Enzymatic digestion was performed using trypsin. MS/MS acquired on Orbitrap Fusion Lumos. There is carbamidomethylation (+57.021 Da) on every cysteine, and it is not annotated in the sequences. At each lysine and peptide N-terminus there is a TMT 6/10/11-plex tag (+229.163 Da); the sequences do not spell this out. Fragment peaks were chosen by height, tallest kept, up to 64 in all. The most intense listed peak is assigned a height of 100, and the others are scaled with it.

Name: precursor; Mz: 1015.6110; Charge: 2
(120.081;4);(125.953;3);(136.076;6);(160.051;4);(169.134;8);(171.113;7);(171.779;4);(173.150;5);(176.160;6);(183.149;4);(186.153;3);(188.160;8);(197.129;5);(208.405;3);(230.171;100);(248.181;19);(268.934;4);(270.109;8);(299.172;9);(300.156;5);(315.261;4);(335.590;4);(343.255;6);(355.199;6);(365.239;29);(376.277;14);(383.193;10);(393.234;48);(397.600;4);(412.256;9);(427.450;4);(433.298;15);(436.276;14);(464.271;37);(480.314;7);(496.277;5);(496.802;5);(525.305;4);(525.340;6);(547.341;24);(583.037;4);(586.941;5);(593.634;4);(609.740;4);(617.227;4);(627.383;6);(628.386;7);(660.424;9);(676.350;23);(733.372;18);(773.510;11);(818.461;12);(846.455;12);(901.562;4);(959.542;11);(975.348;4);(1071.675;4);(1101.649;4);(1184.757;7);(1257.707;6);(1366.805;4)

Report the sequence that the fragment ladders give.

With m/z 1015.6110 and charge 2+, the precursor has a neutral mass of 2029.207 Da.

y-ion series, C-terminus onward, starting at 19.018 (water plus a proton):
y1 376.277: +357.259 = K(+229.16)
y2 433.298: +57.021 = G
y3 547.341: +114.043 = N
y4 660.424: +113.083 = L/I
y5 773.510: +113.086 = L/I
y6 901.562: +128.052 = Q
y8 1071.675: +170.113 = a gap consistent with A + V, or G + L/I
y9 1184.757: +113.082 = L/I
Last y ion to whole peptide (MH+): 845.46 = a stretch of undetermined residues

b-ion series, N-terminus onward, starting at 1.007 (a proton):
b1 393.234: +392.227 = Y with the terminal +229.16
b2 464.271: +71.037 = A
b4 676.350: +212.079 = a gap consistent with D + P
b5 733.372: +57.022 = G
b6 846.455: +113.083 = L/I
b7 959.542: +113.087 = L/I
b 1257.707: +298.165 = a stretch of undetermined residues

Together the steps give YA[212.079]GLL[170.113]QLLNGK, with each open stretch written as its mass. L stands for leucine or isoleucine, which have the same mass.

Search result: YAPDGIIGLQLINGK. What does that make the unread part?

212.079: PD, 212.080 by calculation
170.113: GL, 170.106 by calculation
Calculated mass 2029.198 Da; observed 2029.207 Da.

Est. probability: 0.99
Annotation: 136.076 [immonium Y], 171.113 [internal-GI], 230.171 [cleaved tag], 270.109 [internal-PDG], 299.172 [internal-GLQ], 365.239 [a1], 376.277 [y1], 383.193 [internal-PDGI], 393.234 [b1], 412.256 [internal-IGLQ], 433.298 [y2], 436.276 [a2], 464.271 [b2], 496.277 [internal-PDGII], 547.341 [y3], 660.424 [y4], 676.350 [b4], 733.372 [b5], 773.510 [y5], 818.461 [a6], 846.455 [b6], 901.562 [y6], 959.542 [b7], 1071.675 [y8], 1184.757 [y9], 1257.707 [b10]